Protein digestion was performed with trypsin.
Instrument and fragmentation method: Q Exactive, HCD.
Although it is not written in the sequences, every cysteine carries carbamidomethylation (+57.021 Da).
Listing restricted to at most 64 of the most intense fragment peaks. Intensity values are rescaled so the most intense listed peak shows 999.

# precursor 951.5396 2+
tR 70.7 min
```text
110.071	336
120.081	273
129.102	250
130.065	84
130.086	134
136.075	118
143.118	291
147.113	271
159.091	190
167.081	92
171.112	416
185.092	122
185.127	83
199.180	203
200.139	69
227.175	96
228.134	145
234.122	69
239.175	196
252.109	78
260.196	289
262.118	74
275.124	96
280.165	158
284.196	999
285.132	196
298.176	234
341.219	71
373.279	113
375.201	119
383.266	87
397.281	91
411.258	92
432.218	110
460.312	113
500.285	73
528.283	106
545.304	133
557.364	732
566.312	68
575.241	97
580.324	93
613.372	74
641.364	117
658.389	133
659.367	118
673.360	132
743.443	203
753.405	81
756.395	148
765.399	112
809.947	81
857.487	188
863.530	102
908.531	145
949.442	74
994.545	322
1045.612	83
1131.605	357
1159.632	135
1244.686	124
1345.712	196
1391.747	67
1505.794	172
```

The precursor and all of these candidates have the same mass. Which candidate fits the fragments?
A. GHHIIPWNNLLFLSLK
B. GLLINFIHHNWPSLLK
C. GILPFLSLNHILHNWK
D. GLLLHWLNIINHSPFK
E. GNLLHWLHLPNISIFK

B; GLLINFIHHNWPSLLK. Matches (b and y ions) = 3 for A, 25 for B, 4 for C, 7 for D and 1 for E.

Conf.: very strong, 99%
Peak labels:
  147.113 y1+
  260.196 y2+
  373.279 y3+
  460.312 y4+
  557.364 y5+
  743.443 y6+
  857.487 y7+
  994.545 y8+
  1131.605 y9+
  566.312 y9++
  1244.686 y10+
  1391.747 y11+
  1505.794 y12+
  753.405 y12++
  809.947 y13++
  171.112 b2+
  284.196 b3+
  397.281 b4+
  658.389 b6+
  908.531 b8+
  1159.632 b10+
  580.324 b10++
  1345.712 b11+
  673.360 b11++
  765.399 b13++
  129.102 y1-H2O+
  130.086 y1-NH3+
  641.364 b6-NH3+
  756.395 b13-H2O++
  143.118 a2+
  167.081 int PS-H2O
  185.092 int PS
  199.180 int LL-CO
  200.139 int IN-CO
  227.175 int LL
  228.134 int IN
  234.122 int NF-CO
  252.109 int HN
  262.118 int NF
  275.124 int HH
  280.165 int PSL-H2O
  298.176 int PSL
  341.219 int LIN
  375.201 int INF
  411.258 int PSLL
  110.071 Imm-H
  120.081 Imm-F
  159.091 Imm-W